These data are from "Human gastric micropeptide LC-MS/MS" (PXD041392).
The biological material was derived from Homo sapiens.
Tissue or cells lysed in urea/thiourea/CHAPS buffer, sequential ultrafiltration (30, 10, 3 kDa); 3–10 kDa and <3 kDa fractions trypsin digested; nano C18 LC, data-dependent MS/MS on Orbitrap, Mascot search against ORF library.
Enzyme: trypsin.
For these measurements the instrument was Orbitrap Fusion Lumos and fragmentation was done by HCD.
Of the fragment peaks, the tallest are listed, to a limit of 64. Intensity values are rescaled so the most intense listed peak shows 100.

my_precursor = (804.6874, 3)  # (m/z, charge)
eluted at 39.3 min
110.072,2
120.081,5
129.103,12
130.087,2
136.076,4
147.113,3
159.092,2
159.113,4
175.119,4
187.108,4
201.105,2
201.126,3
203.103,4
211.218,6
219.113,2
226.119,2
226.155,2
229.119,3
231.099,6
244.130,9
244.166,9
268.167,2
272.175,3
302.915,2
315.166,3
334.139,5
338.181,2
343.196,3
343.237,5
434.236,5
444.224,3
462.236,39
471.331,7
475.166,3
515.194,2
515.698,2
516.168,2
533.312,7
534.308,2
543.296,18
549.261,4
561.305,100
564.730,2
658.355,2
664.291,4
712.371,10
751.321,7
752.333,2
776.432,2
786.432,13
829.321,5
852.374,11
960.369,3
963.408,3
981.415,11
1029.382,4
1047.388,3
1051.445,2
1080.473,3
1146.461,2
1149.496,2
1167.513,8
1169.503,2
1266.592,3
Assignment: TEEDPEGAMSVVSVETSDDGTTR
P(correct): 99%
Also possible: none
Molecular formula: C95H154N26O45S | Calculated monoisotopic mass: 2411.0282 Da | Precursor error: +5.0 ppm | Share of listed intensity explained: 23% | Backbone bonds with an ion: 15 of 22 | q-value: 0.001 | Observed mass: 2411.040 Da | Termini: one end was not made by the enzyme | Order taken from the database: T1-E2, E3-D4, P5-A8, G20-T22
Fragment annotation:
175.119 → y1
203.103 → a2
231.099 → b2
434.236 → y4
475.166 → b4
549.261 → y5
664.291 → y6
751.321 → y7
829.321 → b8
852.374 → y8
960.369 → b9
963.408 → y9-H2O
981.415 → y9
1029.382 → b10-H2O
1047.388 → b10
1080.473 → y10
1146.461 → b11
1149.496 → y11-H2O
1167.513 → y11
1266.592 → y12